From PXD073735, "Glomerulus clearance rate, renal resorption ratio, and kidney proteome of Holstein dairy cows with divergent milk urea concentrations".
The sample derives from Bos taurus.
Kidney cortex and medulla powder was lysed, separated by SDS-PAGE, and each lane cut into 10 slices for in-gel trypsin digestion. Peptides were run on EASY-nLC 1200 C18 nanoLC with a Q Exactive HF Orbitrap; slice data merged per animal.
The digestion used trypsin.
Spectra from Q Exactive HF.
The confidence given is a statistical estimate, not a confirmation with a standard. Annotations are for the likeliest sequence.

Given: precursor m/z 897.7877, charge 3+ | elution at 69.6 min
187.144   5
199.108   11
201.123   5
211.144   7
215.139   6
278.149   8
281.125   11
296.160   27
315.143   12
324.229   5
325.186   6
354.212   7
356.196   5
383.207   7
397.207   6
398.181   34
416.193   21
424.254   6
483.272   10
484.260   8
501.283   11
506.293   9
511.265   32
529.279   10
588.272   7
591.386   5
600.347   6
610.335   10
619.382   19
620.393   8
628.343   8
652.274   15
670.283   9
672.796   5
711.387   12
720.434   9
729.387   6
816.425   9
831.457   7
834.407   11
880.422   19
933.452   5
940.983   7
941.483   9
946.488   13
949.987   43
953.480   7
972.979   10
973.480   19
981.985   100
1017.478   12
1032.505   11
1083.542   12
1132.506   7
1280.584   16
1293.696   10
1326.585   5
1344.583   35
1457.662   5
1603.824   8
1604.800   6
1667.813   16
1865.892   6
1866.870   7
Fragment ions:
y5	670.283
y7	880.422
y8	1017.478
y9	1132.506
y11	1344.583
y11++	672.796
y12	1457.662
y14	1667.813
y14++	834.407
y16	1865.892
y16++	933.452
y17++	981.985
y18++	1032.505
b3	315.143
b4	416.193
b5	529.279
b6	628.343
b7	729.387
y5-H2O	652.274
y7-CH4SO	816.425
y8-CH4SO	953.480
y11-CH4SO	1280.584
y11-H2O	1326.585
y17-CH4SO++	949.987
y17-H2O++	972.979
y17-NH3++	973.480
b4-H2O	398.181
b5-H2O	511.265
b6-H2O	610.335
b7-H2O	711.387
a5	501.283
a6	600.347
internal TI-CO	187.144
internal TP	199.108
internal VT	201.123
internal PI	211.144
internal TI	215.139
internal TPP-H2O	278.149
internal TPP	296.160
internal PII	324.229
internal TPPT	397.207
internal PPTPI	506.293
internal PPTPII	619.382
Sequence: AGWTIVTPPTPIIPDDHPLW[Oxidation]M[Oxidation]SSK
How sure: 70%
Runners-up: none
Precursor neutral mass: 2690.341 Da